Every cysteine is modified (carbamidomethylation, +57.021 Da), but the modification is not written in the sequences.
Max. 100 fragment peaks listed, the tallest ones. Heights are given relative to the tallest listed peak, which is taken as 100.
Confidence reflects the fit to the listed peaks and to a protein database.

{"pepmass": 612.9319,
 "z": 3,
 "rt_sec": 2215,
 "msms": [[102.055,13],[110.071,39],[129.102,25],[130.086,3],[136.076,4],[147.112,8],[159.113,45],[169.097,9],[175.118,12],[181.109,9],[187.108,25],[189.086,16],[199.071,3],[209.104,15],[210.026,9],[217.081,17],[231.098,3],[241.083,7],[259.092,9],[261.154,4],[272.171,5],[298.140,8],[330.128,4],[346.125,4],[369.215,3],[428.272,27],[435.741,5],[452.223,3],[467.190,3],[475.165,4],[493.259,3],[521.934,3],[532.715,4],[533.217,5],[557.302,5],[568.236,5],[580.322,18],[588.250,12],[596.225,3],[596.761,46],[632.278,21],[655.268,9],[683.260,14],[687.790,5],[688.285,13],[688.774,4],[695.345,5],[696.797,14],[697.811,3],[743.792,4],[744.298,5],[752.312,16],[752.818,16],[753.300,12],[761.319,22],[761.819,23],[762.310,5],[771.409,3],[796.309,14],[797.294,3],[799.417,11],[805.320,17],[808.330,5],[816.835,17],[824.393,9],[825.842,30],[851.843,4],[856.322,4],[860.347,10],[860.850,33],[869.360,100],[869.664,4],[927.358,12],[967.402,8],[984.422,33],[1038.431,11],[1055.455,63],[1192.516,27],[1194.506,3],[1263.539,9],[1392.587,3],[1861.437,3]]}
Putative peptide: VSEEEAHACEDRYNK - 99%
Molecular formula: C74H113N23O30S; Error: -0.3 ppm; Matched intensity: 78%; Cleavages seen: 13 of 14; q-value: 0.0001; Measured neutral mass: 1835.774 Da
Ion assignments:
mz,ion
102.055,immonium E
110.071,immonium H
129.102,y1-H2O+
130.086,y1-NH3+
136.076,immonium Y
147.112,y1+
159.113,a2+
169.097,b2-H2O+
181.109,AH-CO internal
187.108,b2+
189.086,SE-CO internal
199.071,SE-H2O internal
209.104,AH internal
217.081,SE internal
231.098,EE-CO internal
241.083,EE-H2O internal
259.092,EE internal
261.154,y2+
298.140,b3-H2O+
330.128,EEA internal
346.125,SEE internal
467.190,EEAH internal
475.165,SEEE internal
580.322,y4+
588.250,y9-NH3++
596.761,y9++
632.278,y10++
687.790,y11-H2O++
688.285,y11-NH3++
695.345,y5+
696.797,y11++
752.312,y12-H2O++
752.818,y12-NH3++
761.319,y12++
761.819,y12++ iso1
816.835,y13-H2O++
824.393,y6+
825.842,y13++
860.347,y14-H2O++
860.850,y14-NH3++
869.360,y14++
967.402,y7-NH3+
984.422,y7+
1038.431,y8-NH3+
1055.455,y8+
1192.516,y9+
1263.539,y10+
1392.587,y11+

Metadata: The proteins were cleaved with trypsin. Acquired on Q Exactive.